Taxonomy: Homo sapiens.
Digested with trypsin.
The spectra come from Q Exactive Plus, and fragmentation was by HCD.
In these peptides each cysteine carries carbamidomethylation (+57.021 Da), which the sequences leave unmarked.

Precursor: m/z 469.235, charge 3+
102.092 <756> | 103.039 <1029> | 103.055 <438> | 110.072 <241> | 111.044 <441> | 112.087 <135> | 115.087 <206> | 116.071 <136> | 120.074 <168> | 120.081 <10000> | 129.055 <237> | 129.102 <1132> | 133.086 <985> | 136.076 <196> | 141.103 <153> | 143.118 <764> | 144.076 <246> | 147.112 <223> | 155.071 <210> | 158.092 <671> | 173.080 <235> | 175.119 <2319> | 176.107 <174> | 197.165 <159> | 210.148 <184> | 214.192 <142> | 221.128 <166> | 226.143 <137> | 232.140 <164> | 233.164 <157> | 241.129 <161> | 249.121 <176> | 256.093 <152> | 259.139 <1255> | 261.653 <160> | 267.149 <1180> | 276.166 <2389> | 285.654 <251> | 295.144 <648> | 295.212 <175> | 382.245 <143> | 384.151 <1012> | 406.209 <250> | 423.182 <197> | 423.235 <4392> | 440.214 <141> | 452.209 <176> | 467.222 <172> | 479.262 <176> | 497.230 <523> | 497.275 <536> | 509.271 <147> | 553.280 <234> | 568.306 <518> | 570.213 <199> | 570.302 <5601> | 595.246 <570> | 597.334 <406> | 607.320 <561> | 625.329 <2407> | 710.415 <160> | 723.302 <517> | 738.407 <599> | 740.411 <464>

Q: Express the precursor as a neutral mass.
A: 1404.683 Da, calculated as (m/z − 1.00728) × 3.

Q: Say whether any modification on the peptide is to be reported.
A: Yep: phosphorylation on S4.

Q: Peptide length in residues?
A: Its length is 12 residues.

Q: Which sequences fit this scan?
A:
1) KLAS(+79.97)DAGIFFTR (0.99)

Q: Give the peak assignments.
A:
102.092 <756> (?) | 103.039 <1029> (?) | 103.055 <438> (?) | 110.072 <241> (?) | 111.044 <441> (?) | 112.087 <135> (immonium R-17) | 115.087 <206> (?) | 116.071 <136> (?) | 120.074 <168> (?) | 120.081 <10000> (immonium F) | 129.055 <237> (?) | 129.102 <1132> (?) | 133.086 <985> (?) | 136.076 <196> (?) | 141.103 <153> (?) | 143.118 <764> (?) | 144.076 <246> (?) | 147.112 <223> (?) | 155.071 <210> (?) | 158.092 <671> (y1-17) | 173.080 <235> (?) | 175.119 <2319> (y1) | 176.107 <174> (?) | 197.165 <159> (?) | 210.148 <184> (?) | 214.192 <142> (a2) | 221.128 <166> (internal FT-28) | 226.143 <137> (?) | 232.140 <164> (?) | 233.164 <157> (?) | 241.129 <161> (?) | 249.121 <176> (internal FT) | 256.093 <152> (?) | 259.139 <1255> (y2-17) | 261.653 <160> (?) | 267.149 <1180> (internal FF-28) | 276.166 <2389> (y2) | 285.654 <251> (y4^2) | 295.144 <648> (internal FF) | 295.212 <175> (b3-18) | 382.245 <143> (b4-98) | 384.151 <1012> (?) | 406.209 <250> (y3-17) | 423.182 <197> (?) | 423.235 <4392> (y3) | 440.214 <141> (?) | 452.209 <176> (?) | 467.222 <172> (?) | 479.262 <176> (?) | 497.230 <523> (?) | 497.275 <536> (b5-98) | 509.271 <147> (internal IFFT) | 553.280 <234> (y4-17) | 568.306 <518> (b6-98) | 570.213 <199> (?) | 570.302 <5601> (y4) | 595.246 <570> (b5) | 597.334 <406> (?) | 607.320 <561> (?) | 625.329 <2407> (b7-98) | 710.415 <160> (?) | 723.302 <517> (b7) | 738.407 <599> (b8-98) | 740.411 <464> (y6)

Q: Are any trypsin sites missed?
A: n = 1; after K1.